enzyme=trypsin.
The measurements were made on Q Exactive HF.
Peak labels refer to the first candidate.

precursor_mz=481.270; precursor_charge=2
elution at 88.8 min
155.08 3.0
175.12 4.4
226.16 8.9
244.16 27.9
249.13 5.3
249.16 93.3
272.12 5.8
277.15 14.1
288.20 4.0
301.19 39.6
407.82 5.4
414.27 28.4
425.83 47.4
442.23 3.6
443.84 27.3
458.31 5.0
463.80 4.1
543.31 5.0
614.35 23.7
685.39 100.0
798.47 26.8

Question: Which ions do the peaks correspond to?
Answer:
244.16: y2
301.19: y3
414.27: y4
543.31: y5
614.35: y6
685.39: y7
798.47: y8
277.15: b2
226.16: y2-H2O
249.16: a2
155.08: int. GP
272.12: int. AAE

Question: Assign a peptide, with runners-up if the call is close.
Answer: YLAAELGPK
Match probability: 0.99

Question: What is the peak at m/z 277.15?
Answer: The signal at m/z 277.15 is annotated b2: the first 2 residues (YL), charge 1+.